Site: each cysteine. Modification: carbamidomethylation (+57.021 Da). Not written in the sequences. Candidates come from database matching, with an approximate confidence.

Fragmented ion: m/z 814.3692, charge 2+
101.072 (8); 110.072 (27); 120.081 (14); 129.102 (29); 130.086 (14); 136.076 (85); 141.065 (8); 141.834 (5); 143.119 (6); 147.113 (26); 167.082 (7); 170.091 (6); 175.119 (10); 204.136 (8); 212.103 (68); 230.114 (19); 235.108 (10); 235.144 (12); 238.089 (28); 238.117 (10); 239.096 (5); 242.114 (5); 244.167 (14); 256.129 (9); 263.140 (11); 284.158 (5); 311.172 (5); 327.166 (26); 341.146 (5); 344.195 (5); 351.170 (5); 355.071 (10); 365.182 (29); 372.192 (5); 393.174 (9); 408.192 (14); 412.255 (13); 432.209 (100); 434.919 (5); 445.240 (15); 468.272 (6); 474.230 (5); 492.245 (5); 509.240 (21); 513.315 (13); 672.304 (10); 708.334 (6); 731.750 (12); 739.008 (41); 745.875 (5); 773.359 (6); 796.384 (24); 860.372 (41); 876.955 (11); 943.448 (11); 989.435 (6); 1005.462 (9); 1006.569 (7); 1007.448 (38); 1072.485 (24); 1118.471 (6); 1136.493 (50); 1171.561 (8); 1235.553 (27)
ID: GTAYVEFSTYTGM(ox)GK - confident, 99%
Molecular formula: C72H106N16O25S
Theoretical neutral mass: 1626.7236 Da
Cleavages seen: 12 of 14
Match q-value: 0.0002
Source protein: RNA-binding protein, putative (Tb08.11J15.100, Q57YP5)
Taxon: Trypanosoma brucei
Measured neutral mass: 1626.724 Da
Identified fragments:
120.08  immonium F
129.10  y(1)-18
130.09  y(1)-17
136.08  immonium Y
141.07  b(2)-18
147.11  y(1)
204.14  y(2)
212.10  b(3)-18
230.11  b(3)
235.11  AY internal
235.14  YV-28 internal
263.14  YV internal
344.20  y(4)-64
351.17  y(3)
365.18  a(4)
393.17  b(4)
408.19  y(4)
445.24  y(5)-64
474.23  b(5)-18
492.25  b(5)
509.24  y(5)
672.30  y(6)
773.36  y(7)
796.38  y(8)-64
860.37  y(8)
943.45  y(9)-64
989.44  y(9)-18
1007.45  y(9)
1118.47  y(10)-18
1136.49  y(10)
1171.56  y(11)-64
1235.55  y(11)

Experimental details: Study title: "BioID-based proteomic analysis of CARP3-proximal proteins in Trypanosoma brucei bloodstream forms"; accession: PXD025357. Source species: Trypanosoma brucei. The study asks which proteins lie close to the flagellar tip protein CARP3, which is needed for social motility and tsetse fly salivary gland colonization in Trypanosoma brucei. Sample details: material: cells; time: bloodstream form. The protease used was trypsin. Instrument = Q Exactive. Note that fragments of known charge are reported as if singly charged.